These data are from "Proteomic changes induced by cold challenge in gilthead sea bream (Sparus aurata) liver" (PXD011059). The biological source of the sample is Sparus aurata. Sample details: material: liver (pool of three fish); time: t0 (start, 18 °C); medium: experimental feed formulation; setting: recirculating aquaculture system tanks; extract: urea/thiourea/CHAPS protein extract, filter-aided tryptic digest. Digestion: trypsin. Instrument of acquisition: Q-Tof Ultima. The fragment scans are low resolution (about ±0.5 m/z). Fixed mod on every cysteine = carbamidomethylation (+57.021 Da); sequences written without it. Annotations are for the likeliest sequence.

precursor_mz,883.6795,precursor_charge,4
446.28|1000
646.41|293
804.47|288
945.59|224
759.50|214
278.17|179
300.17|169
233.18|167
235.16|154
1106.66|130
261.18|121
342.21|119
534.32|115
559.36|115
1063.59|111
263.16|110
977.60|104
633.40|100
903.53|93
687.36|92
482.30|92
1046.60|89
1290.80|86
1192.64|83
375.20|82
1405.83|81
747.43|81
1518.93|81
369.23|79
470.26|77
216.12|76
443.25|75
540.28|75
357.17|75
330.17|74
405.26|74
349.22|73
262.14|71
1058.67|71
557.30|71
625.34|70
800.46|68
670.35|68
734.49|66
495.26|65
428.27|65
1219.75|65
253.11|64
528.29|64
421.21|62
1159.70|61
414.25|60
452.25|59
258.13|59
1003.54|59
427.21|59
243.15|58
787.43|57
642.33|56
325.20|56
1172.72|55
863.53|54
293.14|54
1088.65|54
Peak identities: 405.26: y3 +VMR | 534.32: y4 +E | 633.40: y5 +V | 747.43: y6 +N | 804.47: y7 +G | 903.53: y8 +V | 452.25: y8^2 | 1063.59: y9 +C | 1192.64: y10 +E | 253.11: b2 +DH | 495.26: b4 +NK | 1046.60: b9 | 1159.70: b10 +L | 787.43: y7-17 | 235.16: b2-18 | 349.22: b3-18 | 687.36: b6-18
ID: DHNKPINQVLSEMTGGGVDFSLECVGNVEVMR [fairly confident]
Chemical formula: C148H239N43O51S3
Precursor mass error: +8.4 ppm
Intensity explained: 24%
Backbone bonds with an ion: 12 of 31
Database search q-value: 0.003
Protein match: Alcohol dehydrogenase 1 (LOC115566466, A0A671WN04)
Species: Sparus aurata
Neutral mass: 3530.689 Da
Residues whose order the peaks leave open: D1-H2, N3-K4, P5-V9, S11-L22, V30-R32